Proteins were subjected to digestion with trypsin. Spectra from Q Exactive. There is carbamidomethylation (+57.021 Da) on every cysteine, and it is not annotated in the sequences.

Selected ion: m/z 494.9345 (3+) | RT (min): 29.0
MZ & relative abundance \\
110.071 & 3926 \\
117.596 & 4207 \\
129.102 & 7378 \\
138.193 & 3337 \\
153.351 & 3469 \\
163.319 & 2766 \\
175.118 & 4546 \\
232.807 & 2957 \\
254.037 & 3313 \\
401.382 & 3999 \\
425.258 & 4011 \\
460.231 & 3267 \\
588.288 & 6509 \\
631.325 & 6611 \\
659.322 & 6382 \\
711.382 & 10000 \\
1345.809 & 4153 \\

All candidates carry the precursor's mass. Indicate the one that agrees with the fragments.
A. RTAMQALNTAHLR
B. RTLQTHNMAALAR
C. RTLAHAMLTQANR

A, namely RTAMQALNTAHLR. The matched b and y ions number 6 for A, 1 for B and 1 for C.

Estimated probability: 99%
Peak assignments: 711.382 y6 | 631.325 a6 | 588.288 b5 | 659.322 b6 | 175.118 y1 | 425.258 y3 | 110.071 imm(H) | 460.231 b4